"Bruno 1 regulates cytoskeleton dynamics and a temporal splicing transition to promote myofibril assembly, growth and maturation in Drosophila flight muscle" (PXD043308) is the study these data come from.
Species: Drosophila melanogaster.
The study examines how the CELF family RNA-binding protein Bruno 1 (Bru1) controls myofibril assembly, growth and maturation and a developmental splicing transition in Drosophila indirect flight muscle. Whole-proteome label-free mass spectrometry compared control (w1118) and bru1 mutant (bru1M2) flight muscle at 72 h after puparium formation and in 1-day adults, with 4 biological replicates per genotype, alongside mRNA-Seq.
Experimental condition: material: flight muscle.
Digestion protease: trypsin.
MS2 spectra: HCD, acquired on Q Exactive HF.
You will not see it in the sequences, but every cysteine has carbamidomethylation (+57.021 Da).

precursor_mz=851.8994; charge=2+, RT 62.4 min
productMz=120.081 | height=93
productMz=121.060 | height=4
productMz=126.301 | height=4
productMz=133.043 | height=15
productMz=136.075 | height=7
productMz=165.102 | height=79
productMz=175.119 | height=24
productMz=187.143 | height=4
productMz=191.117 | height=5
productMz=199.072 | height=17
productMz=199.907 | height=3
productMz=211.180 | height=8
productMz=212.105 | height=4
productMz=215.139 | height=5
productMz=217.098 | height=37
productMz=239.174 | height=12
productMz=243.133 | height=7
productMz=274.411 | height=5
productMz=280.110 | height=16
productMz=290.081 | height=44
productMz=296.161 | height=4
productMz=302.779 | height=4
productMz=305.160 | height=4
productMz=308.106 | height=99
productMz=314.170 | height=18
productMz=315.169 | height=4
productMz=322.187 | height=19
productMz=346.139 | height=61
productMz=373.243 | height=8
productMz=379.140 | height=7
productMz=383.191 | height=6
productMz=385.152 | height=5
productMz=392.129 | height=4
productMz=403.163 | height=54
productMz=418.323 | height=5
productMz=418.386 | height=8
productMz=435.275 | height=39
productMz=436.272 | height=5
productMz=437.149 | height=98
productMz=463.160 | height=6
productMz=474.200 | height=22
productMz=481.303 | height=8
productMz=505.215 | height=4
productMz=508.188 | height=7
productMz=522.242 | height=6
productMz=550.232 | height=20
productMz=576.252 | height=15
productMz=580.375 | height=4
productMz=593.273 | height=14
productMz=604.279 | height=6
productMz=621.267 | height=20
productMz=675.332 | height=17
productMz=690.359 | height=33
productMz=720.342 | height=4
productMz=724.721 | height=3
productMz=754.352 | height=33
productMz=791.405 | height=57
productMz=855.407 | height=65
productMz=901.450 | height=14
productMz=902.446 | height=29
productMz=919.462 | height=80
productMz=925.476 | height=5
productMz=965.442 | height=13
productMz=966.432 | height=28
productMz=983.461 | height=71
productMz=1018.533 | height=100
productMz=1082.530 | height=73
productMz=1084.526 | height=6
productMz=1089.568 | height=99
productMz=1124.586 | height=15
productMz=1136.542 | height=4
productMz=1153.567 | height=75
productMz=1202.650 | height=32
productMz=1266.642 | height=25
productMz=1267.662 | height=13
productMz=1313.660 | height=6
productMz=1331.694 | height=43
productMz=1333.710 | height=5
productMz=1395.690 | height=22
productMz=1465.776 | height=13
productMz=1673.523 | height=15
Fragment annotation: [(175.119, "y1 +R"), (322.187, "y2 +F"), (435.275, "y3 +I"), (754.352, "y6 +GM(ox)D"), (855.407, "y7 +T"), (983.461, "y8 +Q"), (1082.530, "y9 +V"), (1153.567, "y10 +A"), (1266.642, "y11 +L"), (1395.690, "y12 +E"), (308.106, "b2 +FC"), (437.149, "b3 +E"), (550.232, "b4 +L"), (621.267, "b5 +A"), (720.342, "b6 +V"), (305.160, "y2-NH3"), (690.359, "y6-CH4SO"), (791.405, "y7-CH4SO"), (919.462, "y8-CH4SO"), (965.442, "y8-H2O"), (966.432, "y8-NH3"), (1018.533, "y9-CH4SO"), (1089.568, "y10-CH4SO"), (1136.542, "y10-NH3"), (1202.650, "y11-CH4SO"), (1331.694, "y12-CH4SO"), (280.110, "a2"), (522.242, "a4"), (593.273, "a5"), (215.139, "internal EL-CO"), (243.133, "internal EL"), (290.081, "internal CE"), (296.161, "internal ELA-H2O"), (314.170, "internal ELA"), (385.152, "internal CEL-H2O"), (403.163, "internal CEL"), (474.200, "internal CELA"), (120.081, "immonium F"), (133.043, "immonium C(cam)")]
Matches:
- FCELAVQTGM(ox)DIFR, 0.99
Modified residues: oxidation on M10 | Chemical formula: C74H115N19O23S2 | Matched intensity: 75% | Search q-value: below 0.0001 | Measured neutral mass: 1701.784 Da | Residues whose order the peaks leave open: F1-C2, G9-D11